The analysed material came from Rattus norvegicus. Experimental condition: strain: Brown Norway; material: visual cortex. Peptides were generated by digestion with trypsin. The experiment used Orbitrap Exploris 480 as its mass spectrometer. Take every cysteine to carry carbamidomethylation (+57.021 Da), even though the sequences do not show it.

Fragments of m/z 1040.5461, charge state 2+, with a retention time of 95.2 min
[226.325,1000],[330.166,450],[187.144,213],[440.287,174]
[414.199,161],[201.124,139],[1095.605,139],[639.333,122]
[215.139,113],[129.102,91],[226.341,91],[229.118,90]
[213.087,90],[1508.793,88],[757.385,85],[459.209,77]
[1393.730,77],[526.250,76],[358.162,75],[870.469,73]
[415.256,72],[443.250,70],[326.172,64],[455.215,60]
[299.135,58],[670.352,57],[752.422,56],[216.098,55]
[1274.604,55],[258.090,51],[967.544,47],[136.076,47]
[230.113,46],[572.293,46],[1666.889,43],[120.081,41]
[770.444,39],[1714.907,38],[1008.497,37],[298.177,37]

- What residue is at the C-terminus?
  Proline, P.

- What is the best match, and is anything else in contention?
  TIDIEPDIEALLSKQPSNP
Probability: 99%

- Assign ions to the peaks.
  b3 at 330.166, a2 at 187.144, y4 at 414.199, internal PDIEAL at 639.333, b2 at 215.139, y2-NH3 at 213.087, y14 at 1508.793, y7 at 757.385, y13-H2O at 1393.730, internal PDIEA at 526.250, internal DIE at 358.162, y8 at 870.469, a4 at 415.256, b4 at 443.250, internal PDI at 326.172, internal DIEP at 455.215, y3-H2O at 299.135, y6 at 670.352, y2 at 230.113, b5 at 572.293, b15 at 1666.889, b9-H2O at 1008.497